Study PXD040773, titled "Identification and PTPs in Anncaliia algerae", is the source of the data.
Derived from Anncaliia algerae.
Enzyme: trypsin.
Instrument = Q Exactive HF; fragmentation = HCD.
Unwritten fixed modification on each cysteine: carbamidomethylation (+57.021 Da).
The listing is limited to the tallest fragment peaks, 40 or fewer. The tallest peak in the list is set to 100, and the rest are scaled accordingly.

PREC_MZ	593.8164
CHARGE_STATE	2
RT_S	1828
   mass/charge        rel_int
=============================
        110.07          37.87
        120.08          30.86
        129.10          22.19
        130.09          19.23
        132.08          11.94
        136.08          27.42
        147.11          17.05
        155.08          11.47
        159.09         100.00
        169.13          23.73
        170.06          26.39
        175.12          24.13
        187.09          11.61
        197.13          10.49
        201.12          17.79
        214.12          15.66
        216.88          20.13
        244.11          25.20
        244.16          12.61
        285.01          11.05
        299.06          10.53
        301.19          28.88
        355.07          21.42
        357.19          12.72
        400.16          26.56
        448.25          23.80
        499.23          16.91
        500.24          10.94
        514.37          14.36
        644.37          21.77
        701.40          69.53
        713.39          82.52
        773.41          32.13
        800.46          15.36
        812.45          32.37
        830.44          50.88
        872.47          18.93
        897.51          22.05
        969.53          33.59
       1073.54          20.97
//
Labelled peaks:
mz,ion
147.11,y1
244.16,y2
301.19,y3
448.25,y4
644.37,y6
701.40,y7
830.44,y8
1073.54,y10
357.19,b3
129.10,y1-H2O
130.09,y1-NH3
120.08,immonium F
159.09,immonium W
Candidates:
1) LGWEGPVFGPK (prob. 0.99)
Modifications: none
Elemental formula: C58H83N13O14
Calculated monoisotopic mass: 1185.6182 Da
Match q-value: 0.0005
Protein: Calponin-homology (CH) domain-containing protein (H312_01769, A0A059F137)
Location: 108-118
Measured neutral mass: 1185.618 Da
Another precursor seems to contribute: RTGAIVDVPVGEELLGR (3+, m/z 594.34): y1 175.12, b7 713.39, y7 773.41, y8 872.47, y9 969.53